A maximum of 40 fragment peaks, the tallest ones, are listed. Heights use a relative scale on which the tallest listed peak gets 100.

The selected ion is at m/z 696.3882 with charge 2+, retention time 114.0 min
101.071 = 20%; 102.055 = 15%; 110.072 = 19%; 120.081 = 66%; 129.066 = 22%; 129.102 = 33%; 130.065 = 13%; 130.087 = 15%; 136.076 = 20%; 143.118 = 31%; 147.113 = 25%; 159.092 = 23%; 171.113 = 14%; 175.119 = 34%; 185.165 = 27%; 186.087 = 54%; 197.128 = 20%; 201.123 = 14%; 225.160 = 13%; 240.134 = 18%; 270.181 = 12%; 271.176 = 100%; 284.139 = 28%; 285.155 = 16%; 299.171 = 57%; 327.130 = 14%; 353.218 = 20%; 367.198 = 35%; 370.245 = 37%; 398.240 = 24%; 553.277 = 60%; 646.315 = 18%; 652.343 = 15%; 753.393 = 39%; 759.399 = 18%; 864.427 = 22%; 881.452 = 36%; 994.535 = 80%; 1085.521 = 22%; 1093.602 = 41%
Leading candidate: GAGLVLQTVWGYK
Estimated confidence: secure
PTMs: none | Molecular formula: C66H102N16O17 | Precursor error: +0.7 ppm | Bonds covered: 10 of 12 | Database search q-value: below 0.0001 | Residues the ladder does not order: G1-A2, G11-Y12
Ions assigned: 101.071 is a2 | 129.066 is b2 | 129.102 is y1-18 | 130.087 is y1-17 | 136.076 is immonium Y | 143.118 is GL-28 internal | 147.113 is y1 | 159.092 is immonium W | 171.113 is GL internal | 186.087 is b3 | 201.123 is TV internal | 270.181 is GLV internal | 271.176 is a4 | 299.171 is b4 | 367.198 is y3 | 370.245 is a5 | 398.240 is b5 | 553.277 is y4 | 652.343 is y5 | 753.393 is y6 | 864.427 is y7-17 | 881.452 is y7 | 994.535 is y8 | 1093.602 is y9

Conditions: Organism(s): Dicentrarchus labrax. The sample: material: liver; time: 85 days of feeding. Cleaved with trypsin. What were the spectra measured on? Q Exactive.